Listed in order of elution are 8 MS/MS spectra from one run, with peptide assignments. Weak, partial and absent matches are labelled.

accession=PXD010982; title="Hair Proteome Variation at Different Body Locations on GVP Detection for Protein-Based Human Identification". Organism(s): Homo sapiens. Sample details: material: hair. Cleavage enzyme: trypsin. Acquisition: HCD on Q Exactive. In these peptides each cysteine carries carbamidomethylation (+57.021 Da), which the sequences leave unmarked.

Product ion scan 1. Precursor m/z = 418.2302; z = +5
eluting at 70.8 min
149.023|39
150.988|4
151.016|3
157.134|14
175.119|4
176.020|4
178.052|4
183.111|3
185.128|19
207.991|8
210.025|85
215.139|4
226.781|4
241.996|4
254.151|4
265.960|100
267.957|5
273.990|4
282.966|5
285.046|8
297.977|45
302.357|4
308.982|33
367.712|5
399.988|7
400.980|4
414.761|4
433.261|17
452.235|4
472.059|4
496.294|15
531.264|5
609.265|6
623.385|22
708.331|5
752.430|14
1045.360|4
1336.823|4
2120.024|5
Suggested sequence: LASELDHVQEVLEGYKKK as its M+1 isotope (possible)
Annotation: a2 157.13, b2 185.13, b3-H2O 254.15, y6-H2O²⁺ 367.71, y7²⁺ 433.26, y5 623.39, y6 752.43

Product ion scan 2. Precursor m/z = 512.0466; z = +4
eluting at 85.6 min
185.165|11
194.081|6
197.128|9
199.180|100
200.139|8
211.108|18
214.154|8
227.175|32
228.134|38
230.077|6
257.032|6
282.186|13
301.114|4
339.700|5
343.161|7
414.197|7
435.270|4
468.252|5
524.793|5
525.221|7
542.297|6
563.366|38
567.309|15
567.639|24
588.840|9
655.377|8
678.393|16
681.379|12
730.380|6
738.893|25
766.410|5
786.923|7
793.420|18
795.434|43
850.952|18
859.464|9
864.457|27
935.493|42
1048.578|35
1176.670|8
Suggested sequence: LIVQIDNAKLAADDFRIK as its M+2 isotope (confident)
PTMs: none
Elemental formula: C92H155N25O27
Cleavages seen: 12 of 17
Annotation: a2 199.18, y3-NH3²⁺ 200.14, b2 227.18, int(VQ) 228.13, int(DN) 230.08, y4²⁺ 282.19, int(DNA) 301.11, y5²⁺ 339.70, int(IDN) 343.16, int(IDNA) 414.20, y8²⁺ 468.25, y9²⁺ 524.79, y4 563.37, y10²⁺ 588.84, y5 678.39, y12²⁺ 681.38, y13-NH3²⁺ 730.38, y13²⁺ 738.89, y14-NH3²⁺ 786.92, y6 793.42, y14²⁺ 795.43, y15-NH3²⁺ 850.95, y15²⁺ 859.46, y7 864.46, y8 935.49, y9 1048.58, y10 1176.67

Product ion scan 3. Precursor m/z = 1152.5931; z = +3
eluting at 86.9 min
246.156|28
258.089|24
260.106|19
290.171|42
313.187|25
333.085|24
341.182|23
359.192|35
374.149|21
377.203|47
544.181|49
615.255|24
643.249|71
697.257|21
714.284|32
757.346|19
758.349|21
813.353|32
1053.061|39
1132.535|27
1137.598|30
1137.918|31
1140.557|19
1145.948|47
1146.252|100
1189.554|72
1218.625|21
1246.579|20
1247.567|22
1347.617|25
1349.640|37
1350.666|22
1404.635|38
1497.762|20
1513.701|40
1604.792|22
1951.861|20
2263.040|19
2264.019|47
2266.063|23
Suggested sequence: RTVNTLEIELQAQHSLRDSLENTLTESEAR as its M+2 isotope (unlikely)
Annotation: y2 246.16, b18²⁺ 1053.06, precursor-NH3³⁺ 1146.25, y12 1349.64, b28²⁺ 1604.79

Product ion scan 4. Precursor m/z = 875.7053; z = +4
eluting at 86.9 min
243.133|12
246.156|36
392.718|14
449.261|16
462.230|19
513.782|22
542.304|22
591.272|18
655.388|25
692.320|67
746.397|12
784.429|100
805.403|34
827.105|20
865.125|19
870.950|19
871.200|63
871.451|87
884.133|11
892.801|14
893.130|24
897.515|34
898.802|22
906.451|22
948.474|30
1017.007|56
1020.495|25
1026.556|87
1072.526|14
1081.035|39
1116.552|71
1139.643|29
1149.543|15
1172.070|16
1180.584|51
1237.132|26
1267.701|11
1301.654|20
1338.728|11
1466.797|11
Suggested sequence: RTVNALEIELQAQHNLRYSLENTLTESEAR as its M+1 isotope (confident)
PTMs: none
Elemental formula: C148H244N46O52
Cleavages seen: 19 of 29
Taxon: Homo sapiens
Annotation: int(LE) 243.13, y2 246.16, b7²⁺ 392.72, b8²⁺ 449.26, y4 462.23, b9²⁺ 513.78, b5 542.30, y5 591.27, b6 655.39, y6 692.32, b19³⁺ 746.40, b7 784.43, y7 805.40, b21³⁺ 827.11, b22³⁺ 865.13, precursor-H2O⁴⁺ 870.95, precursor-NH3⁴⁺ 871.20, precursor-NH3⁴⁺ 13C 871.45, b8 897.52, b23³⁺ 898.80, y8 906.45, y16²⁺ 948.47, y17²⁺ 1017.01, y9 1020.50, b9 1026.56, y18-NH3²⁺ 1072.53, y18²⁺ 1081.04, y19²⁺ 1116.55, b10 1139.64, y10 1149.54, y20-NH3²⁺ 1172.07, y20²⁺ 1180.58, y21²⁺ 1237.13, b11 1267.70, y22²⁺ 1301.65, b12 1338.73, b13 1466.80

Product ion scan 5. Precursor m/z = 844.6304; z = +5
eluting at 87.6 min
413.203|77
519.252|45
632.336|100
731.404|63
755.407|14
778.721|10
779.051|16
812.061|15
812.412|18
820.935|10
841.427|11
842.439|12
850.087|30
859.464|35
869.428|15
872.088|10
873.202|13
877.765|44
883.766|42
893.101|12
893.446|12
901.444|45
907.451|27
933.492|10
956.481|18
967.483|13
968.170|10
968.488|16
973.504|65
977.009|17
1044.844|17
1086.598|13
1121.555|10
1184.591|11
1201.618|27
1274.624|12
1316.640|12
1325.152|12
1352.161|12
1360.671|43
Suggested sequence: NHEEEVNTLRSQLGDRLNVEVDTAPTVDLNQVLNETR as its M+1 isotope (probable)
PTMs: none
Elemental formula: C175H289N55O66
Cleavages seen: 12 of 36
Taxon: Homo sapiens
Annotation: int(PTVD) 413.20, y4 519.25, y5 632.34, y6 731.40, b20³⁺ 778.72, b20³⁺ 13C 779.05, y7-NH3 842.44, b22³⁺ 850.09, y7 859.46, b23³⁺ 883.77, y16²⁺ 893.45, b24³⁺ 907.45, y8-NH3 956.48, y8 973.50, b28³⁺ 1044.84, y9 1086.60, y10-NH3 1184.59, y10 1201.62, b22²⁺ 1274.62, b23-NH3²⁺ 1316.64, b23²⁺ 1325.15, b24-NH3²⁺ 1352.16, b24²⁺ 1360.67

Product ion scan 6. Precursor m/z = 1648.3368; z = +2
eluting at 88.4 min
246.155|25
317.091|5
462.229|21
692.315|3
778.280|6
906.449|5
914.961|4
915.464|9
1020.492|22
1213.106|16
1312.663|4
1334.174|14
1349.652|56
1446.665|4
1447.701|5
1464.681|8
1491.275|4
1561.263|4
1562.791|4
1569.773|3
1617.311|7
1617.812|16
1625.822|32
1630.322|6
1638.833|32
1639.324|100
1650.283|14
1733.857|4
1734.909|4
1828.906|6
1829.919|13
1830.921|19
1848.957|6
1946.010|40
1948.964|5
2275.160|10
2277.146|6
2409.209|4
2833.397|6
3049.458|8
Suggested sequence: TVNALEIELQAQHNLRDSLENTLTESEAR as its M+1 isotope (probable)
PTMs: none
Elemental formula: C137H228N42O52
Cleavages seen: 10 of 28
Annotation: y2 246.16, y4 462.23, y6 692.32, y8 906.45, y16-H2O²⁺ 915.46, y9 1020.49, y21²⁺ 1213.11, y23²⁺ 1334.17, y12 1349.65, y13-H2O 1446.67, y13 1464.68, precursor-H2O²⁺ 1638.83, precursor-NH3²⁺ 1639.32, y15 1733.86, y16-H2O 1829.92, y16-H2O 13C 1830.92, b17 1946.01, b20 2275.16, b25 2833.40, b27 3049.46

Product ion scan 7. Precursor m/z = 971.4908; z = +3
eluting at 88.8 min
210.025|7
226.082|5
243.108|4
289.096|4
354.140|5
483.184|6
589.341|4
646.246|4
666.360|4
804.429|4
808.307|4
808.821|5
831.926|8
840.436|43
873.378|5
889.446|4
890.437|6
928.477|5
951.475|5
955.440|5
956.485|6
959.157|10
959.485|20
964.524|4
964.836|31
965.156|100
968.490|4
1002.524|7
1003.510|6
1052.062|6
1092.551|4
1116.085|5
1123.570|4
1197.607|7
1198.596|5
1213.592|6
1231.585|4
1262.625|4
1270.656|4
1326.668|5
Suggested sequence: QNQEYQVLLDVRARLECEINTYR as its M+2 isotope (possible)
Annotation: b2-NH3 226.08, b2 243.11, b3-NH3 354.14, b4-NH3 483.18, b5-NH3 646.25, y5 666.36, y13-NH3²⁺ 831.93, y13²⁺ 840.44, b7-NH3 873.38, y14-NH3²⁺ 889.45, y7 955.44, precursor-H2O³⁺ 964.84, precursor-NH3³⁺ 965.16, y16-NH3²⁺ 1002.52, y17-NH3²⁺ 1052.06, y18-NH3²⁺ 1116.09, y19-NH3²⁺ 1197.61, b10-H2O 1213.59, b10 1231.59, y20²⁺ 1270.66

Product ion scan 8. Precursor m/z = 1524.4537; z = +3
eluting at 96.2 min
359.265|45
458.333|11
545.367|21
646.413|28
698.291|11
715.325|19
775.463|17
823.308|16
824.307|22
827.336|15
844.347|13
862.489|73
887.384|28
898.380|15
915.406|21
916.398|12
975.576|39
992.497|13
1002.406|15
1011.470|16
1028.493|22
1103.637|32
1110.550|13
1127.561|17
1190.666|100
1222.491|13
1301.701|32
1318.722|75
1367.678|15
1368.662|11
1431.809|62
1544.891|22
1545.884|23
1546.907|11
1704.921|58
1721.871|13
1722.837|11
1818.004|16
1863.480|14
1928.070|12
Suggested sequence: ADLETNAEALVQEIDFLKSLYEEEICLLQSQISETSVIVK as its M+3 isotope (likely); else ADLETNAEALVQ[Deamidated]EIDFLKSLYEEEICLLQSQISETSVIVK as its M+2 isotope (unlikely)
The 1 Da shift has two readings: isotope or deamidation.
Taxon: Homo sapiens
Annotation (first sequence): y3 359.27, y4 458.33, y5 545.37, y6 646.41, b7 715.33, y7 775.46, b8-NH3 827.34, y8 862.49, b9-NH3 898.38, b9 915.41, y9 975.58, b18-NH3²⁺ 992.50, b10-NH3 1011.47, b10 1028.49, y10 1103.64, b11 1127.56, y11 1190.67, y12-NH3 1301.70, y12 1318.72, y13 1431.81, y14 1544.89, y14 13C 1545.88, y15 1704.92, y16 1818.00